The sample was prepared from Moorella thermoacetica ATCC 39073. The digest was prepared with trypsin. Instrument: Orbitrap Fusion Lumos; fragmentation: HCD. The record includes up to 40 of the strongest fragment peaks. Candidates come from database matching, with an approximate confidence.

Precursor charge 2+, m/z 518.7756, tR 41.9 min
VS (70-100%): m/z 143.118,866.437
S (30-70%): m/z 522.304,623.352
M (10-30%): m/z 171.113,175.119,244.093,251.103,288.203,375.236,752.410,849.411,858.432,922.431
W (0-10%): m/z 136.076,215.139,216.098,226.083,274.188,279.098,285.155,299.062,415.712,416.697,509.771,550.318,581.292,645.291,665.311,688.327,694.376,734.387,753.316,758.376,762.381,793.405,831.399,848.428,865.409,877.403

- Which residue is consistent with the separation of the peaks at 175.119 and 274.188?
  That is a gap of 99.069, so it matches valine (V) (residue mass 99.068).

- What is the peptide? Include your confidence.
  GINETFTVR [confident, 99%]

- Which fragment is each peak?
  866.44 is y7+, 143.12 is a2+, 623.35 is y5+, 522.30 is y4+, 849.41 is y7-NH3+, 171.11 is b2+, 175.12 is y1+, 375.24 is y3+, 244.09 is internal NE, 848.43 is y7-H2O+, 285.16 is b3+, 216.10 is internal NE-CO, 226.08 is internal NE-H2O, 645.29 is b6-NH3+, 734.39 is y6-H2O+, 274.19 is y2+, 509.77 is p-H2O++

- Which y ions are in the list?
  y1, y2, y3, y4, y5 and y7.

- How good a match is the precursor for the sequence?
  theoretical_mz=518.7747; error=+1.7 ppm.